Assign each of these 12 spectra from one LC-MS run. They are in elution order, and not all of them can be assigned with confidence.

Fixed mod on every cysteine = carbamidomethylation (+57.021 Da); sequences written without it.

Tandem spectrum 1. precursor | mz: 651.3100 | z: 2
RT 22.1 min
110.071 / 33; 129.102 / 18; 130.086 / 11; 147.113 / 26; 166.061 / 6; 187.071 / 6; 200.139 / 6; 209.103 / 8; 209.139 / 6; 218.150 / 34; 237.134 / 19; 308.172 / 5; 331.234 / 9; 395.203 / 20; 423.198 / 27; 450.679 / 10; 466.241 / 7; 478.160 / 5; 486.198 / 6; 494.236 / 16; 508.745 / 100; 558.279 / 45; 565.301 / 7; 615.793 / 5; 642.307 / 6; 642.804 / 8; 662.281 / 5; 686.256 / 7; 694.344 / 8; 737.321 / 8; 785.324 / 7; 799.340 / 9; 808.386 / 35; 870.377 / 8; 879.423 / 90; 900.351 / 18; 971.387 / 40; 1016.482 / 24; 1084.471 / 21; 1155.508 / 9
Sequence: ADVHANEM[+31.9898]ALAK, probability 90%
PTMs: dioxidation on M8 | Measured neutral mass: 1300.605 Da
Explained peaks: y1 at 147.113, y2 at 218.150, y3 at 331.234, y5 at 565.301, y6 at 694.344, y7 at 808.386, y8 at 879.423, y9 at 1016.482, y9^2 at 508.745, y10^2 at 558.279, y11^2 at 615.793, b2 at 187.071, b4 at 423.198, b5 at 494.236, b7 at 737.321, b8 at 900.351, b8^2 at 450.679, b9 at 971.387, b9^2 at 486.198, b10 at 1084.471, b11 at 1155.508, y1-18 at 129.102, y1-17 at 130.086, y2-18 at 200.139, a4 at 395.203, a5 at 466.241, prec-18^2 at 642.307, prec-17^2 at 642.804, int HA at 209.103, int VH-28 at 209.139, int VH at 237.134, int VHA at 308.172, int ANEM[+31.9898] at 478.160, immonium H at 110.071

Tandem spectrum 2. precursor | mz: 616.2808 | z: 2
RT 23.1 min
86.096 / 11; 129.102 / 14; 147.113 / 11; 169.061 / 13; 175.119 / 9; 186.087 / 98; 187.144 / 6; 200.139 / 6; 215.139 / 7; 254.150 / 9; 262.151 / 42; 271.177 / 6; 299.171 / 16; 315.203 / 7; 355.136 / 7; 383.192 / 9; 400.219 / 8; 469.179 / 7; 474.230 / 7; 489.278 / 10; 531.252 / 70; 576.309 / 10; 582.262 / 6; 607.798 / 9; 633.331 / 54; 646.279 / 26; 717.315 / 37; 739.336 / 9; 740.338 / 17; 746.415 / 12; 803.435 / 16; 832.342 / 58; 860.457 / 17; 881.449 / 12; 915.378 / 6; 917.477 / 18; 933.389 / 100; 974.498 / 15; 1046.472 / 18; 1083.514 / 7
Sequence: ANITDADGPDSR, probability 99%
PTMs: none | Measured neutral mass: 1230.547 Da
Explained peaks: y1 at 175.119, y2 at 262.151, y4 at 474.230, y5 at 531.252, y6 at 646.279, y7 at 717.315, y8 at 832.342, y9 at 933.389, y10 at 1046.472, b2 at 186.087, b3 at 299.171, b4 at 400.219, y9-18 at 915.378, b2-17 at 169.061, b4-17 at 383.192, a3 at 271.177, int IT-28 at 187.144, int IT at 215.139, immonium L/I at 86.096

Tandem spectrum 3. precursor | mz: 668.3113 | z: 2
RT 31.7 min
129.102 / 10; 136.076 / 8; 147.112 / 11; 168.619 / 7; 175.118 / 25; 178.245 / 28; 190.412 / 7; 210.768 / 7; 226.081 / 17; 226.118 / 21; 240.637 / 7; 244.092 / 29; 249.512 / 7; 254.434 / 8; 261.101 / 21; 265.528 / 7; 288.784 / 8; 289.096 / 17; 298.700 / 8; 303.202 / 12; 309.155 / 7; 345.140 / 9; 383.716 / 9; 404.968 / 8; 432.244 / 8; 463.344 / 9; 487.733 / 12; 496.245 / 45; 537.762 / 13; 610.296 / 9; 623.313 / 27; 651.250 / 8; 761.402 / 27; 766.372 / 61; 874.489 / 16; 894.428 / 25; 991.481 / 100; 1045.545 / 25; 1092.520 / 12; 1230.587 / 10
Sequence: ENTPQE[+14.0157]SFVDR, probability 90%
PTMs: methylation on E6 | Measured neutral mass: 1334.608 Da
Explained peaks: y1 at 175.118, y5 at 623.313, y6 at 766.372, y7 at 894.428, y8 at 991.481, y8^2 at 496.245, y9 at 1092.520, b2 at 244.092, b3 at 345.140, y8-17^2 at 487.733, y9-18^2 at 537.762, b2-18 at 226.081, int PQ at 226.118

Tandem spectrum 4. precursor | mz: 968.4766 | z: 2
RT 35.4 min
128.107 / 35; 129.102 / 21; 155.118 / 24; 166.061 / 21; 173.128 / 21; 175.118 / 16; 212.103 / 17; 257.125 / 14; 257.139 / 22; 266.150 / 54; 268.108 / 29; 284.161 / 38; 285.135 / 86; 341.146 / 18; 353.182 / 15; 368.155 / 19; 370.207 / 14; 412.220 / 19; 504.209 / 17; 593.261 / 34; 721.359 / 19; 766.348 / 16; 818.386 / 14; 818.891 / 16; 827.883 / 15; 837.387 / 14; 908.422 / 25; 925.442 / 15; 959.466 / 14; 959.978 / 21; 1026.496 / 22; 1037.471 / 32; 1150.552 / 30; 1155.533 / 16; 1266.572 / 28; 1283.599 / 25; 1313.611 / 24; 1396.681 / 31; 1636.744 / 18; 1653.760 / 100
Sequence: [+42.0106]-LQQQLQETGFKGEEMK, probability 70% or anything else, probability 30%
Measured neutral mass: 1934.939 Da
Explained peaks: y5 at 593.261, y6 at 721.359, y8 at 925.442, y9 at 1026.496, y10 at 1155.533, y11 at 1283.599, y12 at 1396.681, b2 at 284.161, b3 at 412.220, y1-18 at 129.102, y8-17 at 908.422, y11-17 at 1266.572, y14-17^2 at 818.386, b2-18 at 266.150, a1 at 128.107, prec-18^2 at 959.466, int QQL at 370.207, y14-17^2 M+1 at 818.891

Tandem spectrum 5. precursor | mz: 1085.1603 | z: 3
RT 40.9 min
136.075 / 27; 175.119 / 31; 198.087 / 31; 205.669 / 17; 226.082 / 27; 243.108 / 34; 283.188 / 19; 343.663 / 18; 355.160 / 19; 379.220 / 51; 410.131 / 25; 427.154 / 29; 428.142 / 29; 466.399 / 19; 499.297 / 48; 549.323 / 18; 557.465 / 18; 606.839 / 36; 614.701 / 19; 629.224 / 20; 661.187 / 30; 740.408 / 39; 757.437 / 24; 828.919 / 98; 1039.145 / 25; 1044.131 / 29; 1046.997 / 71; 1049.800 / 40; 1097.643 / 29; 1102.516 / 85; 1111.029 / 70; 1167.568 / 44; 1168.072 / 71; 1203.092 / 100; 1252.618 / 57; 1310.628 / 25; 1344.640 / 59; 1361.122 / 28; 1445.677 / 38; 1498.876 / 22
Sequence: QNNDCDVAIQGYTDASGNDDINIPLSERR via the M+3 peak, probability 85% or anything else, probability 15%
PTMs: only the fixed ones | Measured neutral mass: 3252.459 Da (M+3 peak)
Explained peaks: y1 at 175.119, y6 at 757.437, y6^2 at 379.220, y9 at 1097.643, y9^2 at 549.323, y10^2 at 606.839, y15^2 at 828.919, y19^2 at 1046.997, y20^2 at 1111.029, y21^2 at 1167.568, y22^2 at 1203.092, y23^2 at 1252.618, b2 at 243.108, y6-17 at 740.408, y20-17^2 at 1102.516, b2-17 at 226.082, immonium Y at 136.075, y21^2 M+1 at 1168.072

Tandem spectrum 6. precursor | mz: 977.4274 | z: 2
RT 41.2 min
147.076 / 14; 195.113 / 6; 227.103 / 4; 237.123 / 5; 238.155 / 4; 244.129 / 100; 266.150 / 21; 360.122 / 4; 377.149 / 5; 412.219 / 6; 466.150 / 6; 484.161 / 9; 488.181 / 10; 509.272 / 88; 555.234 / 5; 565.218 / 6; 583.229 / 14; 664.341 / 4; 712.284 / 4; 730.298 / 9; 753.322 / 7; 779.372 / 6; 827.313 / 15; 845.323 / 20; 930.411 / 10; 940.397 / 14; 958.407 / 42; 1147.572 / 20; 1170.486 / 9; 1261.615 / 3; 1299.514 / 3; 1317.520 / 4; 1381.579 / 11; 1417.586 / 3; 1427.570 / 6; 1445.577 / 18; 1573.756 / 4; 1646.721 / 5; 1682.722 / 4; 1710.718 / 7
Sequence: ECGHVFDLPDM[+15.9949]QPPAPQ, probability 99%
PTMs: oxidation on M11 | Measured neutral mass: 1952.840 Da
Explained peaks: y1 at 147.076, y2 at 244.129, y4 at 412.219, y5 at 509.272, b4 at 484.161, b5 at 583.229, b6 at 730.298, b7 at 845.323, b8 at 958.407, b10 at 1170.486, b11 at 1317.520, b12 at 1445.577, b15 at 1710.718, y2-17 at 227.103, b4-18 at 466.150, b5-18 at 565.218, b6-18 at 712.284, b7-18 at 827.313, b8-18 at 940.397, b11-18 at 1299.514, b12-64 at 1381.579, b12-18 at 1427.570, b15-64 at 1646.721, a5 at 555.234, a8 at 930.411, a12 at 1417.586, a15 at 1682.722, int PP at 195.113, int PPA at 266.150, int PDM[+15.9949] at 360.122, int PDM[+15.9949]Q at 488.181

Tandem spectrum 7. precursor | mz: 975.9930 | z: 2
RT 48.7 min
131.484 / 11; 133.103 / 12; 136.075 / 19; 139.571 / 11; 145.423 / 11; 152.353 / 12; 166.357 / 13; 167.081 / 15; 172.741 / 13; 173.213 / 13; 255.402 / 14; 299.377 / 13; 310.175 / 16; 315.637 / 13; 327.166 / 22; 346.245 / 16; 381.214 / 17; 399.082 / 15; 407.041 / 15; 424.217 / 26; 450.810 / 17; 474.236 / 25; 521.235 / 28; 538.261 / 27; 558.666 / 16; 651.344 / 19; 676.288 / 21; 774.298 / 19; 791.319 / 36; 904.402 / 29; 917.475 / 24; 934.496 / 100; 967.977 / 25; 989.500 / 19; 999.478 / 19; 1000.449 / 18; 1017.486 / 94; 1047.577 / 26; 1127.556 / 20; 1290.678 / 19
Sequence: [+26.0157]-KGDFSDDLLPSVINNYK, probability 90%
PTMs: an acetaldehyde adduct on the N-terminus | Measured neutral mass: 1949.971 Da
Explained peaks: y2 at 310.175, y3 at 424.217, y4 at 538.261, y5 at 651.344, y8 at 934.496, y9 at 1047.577, b3 at 327.166, b4 at 474.236, b6 at 676.288, b7 at 791.319, b8 at 904.402, b9 at 1017.486, y4-17 at 521.235, y8-17 at 917.475, b7-17 at 774.298, b9-18 at 999.478, immonium Y at 136.075

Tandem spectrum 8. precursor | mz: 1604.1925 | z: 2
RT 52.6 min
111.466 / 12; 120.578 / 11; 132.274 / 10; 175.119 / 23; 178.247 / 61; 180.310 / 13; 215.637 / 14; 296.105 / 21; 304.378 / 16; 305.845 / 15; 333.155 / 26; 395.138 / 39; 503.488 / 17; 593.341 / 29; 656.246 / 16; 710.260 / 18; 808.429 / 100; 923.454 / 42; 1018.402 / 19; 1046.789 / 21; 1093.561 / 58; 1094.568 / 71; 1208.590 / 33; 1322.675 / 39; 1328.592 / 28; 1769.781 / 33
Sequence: CYANFALAGNSGPN[+0.9840]GDCDIDGLDGGTTGFIR via the M+1 peak, probability 50% or CYANFALAGNSGPDGDCDIDGLDGGTTGFIR via the M+1 peak, probability 25% or CYANFALAGN[+0.9840]SGPNGDCDIDGLDGGTTGFIR via the M+1 peak, probability 15%
Measured neutral mass: 3206.370 Da (M+1 peak)
Explained peaks (best match): y1 at 175.119, y5 at 593.341, y8 at 808.429, y9 at 923.454, y11 at 1093.561, y12 at 1208.590, b3 at 395.138, b5 at 656.246, b6-17 at 710.260, a2 at 296.105, int ANF at 333.155, y11 M+1 at 1094.568

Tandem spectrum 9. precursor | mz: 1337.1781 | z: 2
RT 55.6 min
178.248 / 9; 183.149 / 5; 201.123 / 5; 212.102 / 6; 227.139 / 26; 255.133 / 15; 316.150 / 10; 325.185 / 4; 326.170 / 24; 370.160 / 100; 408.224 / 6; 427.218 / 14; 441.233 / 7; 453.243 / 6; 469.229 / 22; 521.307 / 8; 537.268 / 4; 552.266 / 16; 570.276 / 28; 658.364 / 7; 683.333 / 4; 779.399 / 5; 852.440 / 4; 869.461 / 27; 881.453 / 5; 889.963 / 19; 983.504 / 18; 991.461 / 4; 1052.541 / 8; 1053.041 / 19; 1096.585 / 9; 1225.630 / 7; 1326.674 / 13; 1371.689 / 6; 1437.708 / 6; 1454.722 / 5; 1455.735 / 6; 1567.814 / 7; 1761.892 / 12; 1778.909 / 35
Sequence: [+26.0157]-DLDVTPIDPNLQTEINPNHLFNK, probability 90%
PTMs: an acetaldehyde adduct on the N-terminus | Measured neutral mass: 2672.342 Da
Explained peaks: y3 at 408.224, y4 at 521.307, y5 at 658.364, y7 at 869.461, y8 at 983.504, y9 at 1096.585, y10 at 1225.630, y11 at 1326.674, y13 at 1567.814, y15 at 1778.909, y15^2 at 889.963, y18^2 at 1052.541, b2 at 255.133, b3 at 370.160, b4 at 469.229, b5 at 570.276, y7-17 at 852.440, y12-17 at 1437.708, y15-17 at 1761.892, y15-17^2 at 881.453, b5-18 at 552.266, a2 at 227.139, a4 at 441.233, int VT at 201.123, int PN at 212.102, int DVT at 316.150, int PNL at 325.185, int PID at 326.170, int TPID at 427.218, int PNLQ at 453.243, int PIDPN at 537.268, int PNLQTE at 683.333, y18^2 M+1 at 1053.041

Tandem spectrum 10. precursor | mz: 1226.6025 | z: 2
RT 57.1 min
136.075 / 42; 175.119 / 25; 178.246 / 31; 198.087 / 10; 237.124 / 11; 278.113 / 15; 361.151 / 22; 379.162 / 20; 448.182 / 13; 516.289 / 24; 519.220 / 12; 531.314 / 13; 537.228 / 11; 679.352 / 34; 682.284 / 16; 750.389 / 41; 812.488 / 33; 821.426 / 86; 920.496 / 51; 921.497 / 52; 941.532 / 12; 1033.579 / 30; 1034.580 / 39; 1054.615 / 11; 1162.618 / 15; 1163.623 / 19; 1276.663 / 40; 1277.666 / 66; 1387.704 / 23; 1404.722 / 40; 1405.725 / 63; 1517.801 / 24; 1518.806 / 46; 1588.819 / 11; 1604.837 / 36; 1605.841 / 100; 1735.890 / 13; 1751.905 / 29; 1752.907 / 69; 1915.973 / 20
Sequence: ASYNTYFSLQNEIVAAYNNLR via the M+1 peak, probability 99%
PTMs: none | Measured neutral mass: 2451.190 Da (M+1 peak)
Explained peaks: y1 at 175.119, y4 at 516.289, y5 at 679.352, y6 at 750.389, y7 at 821.426, y8 at 920.496, y9 at 1033.579, y10 at 1162.618, y11 at 1276.663, y12 at 1404.722, y13 at 1517.801, y14 at 1604.837, y15 at 1751.905, b5 at 537.228, y12-17 at 1387.704, b5-18 at 519.220, b6-18 at 682.284, int YN at 278.113, int YNT-18 at 361.151, int YNT at 379.162, immonium Y at 136.075, y8 M+1 at 921.497, y9 M+1 at 1034.580, y10 M+1 at 1163.623, y11 M+1 at 1277.666, y12 M+1 at 1405.725, y13 M+1 at 1518.806, y14 M+1 at 1605.841, y15 M+1 at 1752.907

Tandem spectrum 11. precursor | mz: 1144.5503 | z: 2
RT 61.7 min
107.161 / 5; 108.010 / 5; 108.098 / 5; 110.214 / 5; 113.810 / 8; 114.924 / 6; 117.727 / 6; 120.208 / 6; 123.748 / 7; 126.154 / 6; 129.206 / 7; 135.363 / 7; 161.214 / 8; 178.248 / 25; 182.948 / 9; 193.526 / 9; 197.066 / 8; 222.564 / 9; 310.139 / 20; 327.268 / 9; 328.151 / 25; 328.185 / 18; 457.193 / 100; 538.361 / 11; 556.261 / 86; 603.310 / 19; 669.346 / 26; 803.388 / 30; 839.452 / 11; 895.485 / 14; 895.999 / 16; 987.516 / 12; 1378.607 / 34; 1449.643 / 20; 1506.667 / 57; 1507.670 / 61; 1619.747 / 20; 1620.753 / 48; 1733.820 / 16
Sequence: [+26.0157]-DSVEVILGACCAAIAEGLEER, probability 80% or anything else, probability 20%
Measured neutral mass: 2287.086 Da
Explained peaks: y5 at 603.310, y7 at 803.388, y9 at 987.516, y12 at 1378.607, y13 at 1449.643, y14 at 1506.667, y15 at 1619.747, b3 at 328.151, b4 at 457.193, b5 at 556.261, b6 at 669.346, b8 at 839.452, b3-18 at 310.139, int VEV at 328.185, y14 M+1 at 1507.670

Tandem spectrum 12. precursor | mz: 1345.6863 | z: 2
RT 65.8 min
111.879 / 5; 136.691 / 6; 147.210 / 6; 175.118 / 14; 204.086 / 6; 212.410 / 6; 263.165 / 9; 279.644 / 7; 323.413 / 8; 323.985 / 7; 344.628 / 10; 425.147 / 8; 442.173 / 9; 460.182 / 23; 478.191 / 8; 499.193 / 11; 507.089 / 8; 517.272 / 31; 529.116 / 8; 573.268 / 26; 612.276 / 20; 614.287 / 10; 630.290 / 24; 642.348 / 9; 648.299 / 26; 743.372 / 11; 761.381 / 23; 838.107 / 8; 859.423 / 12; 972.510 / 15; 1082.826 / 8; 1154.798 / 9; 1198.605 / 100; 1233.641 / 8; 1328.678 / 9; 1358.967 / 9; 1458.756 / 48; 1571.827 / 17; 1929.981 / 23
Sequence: [+42.0106]-GNYTLGITEQIIFPEINIDQVDR, probability 35% or anything else, probability 65%
Measured neutral mass: 2689.358 Da
Explained peaks: y1 at 175.118, y4 at 517.272, y7 at 859.423, y8 at 972.510, y10 at 1198.605, y12 at 1458.756, y13 at 1571.827, y16 at 1929.981, b4 at 478.191, b6 at 648.299, b7 at 761.381, y5-18 at 614.287, b4-18 at 460.182, b5-18 at 573.268, b6-18 at 630.290, b7-18 at 743.372, b12-17 at 1328.678

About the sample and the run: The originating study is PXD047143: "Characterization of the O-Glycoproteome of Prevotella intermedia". Taxon: Prevotella intermedia ATCC 25611 = DSM 20706. Recorded for this sample: strain: ATCC 25611. The proteins had been digested by trypsin. The peptides were measured on Orbitrap Fusion Lumos.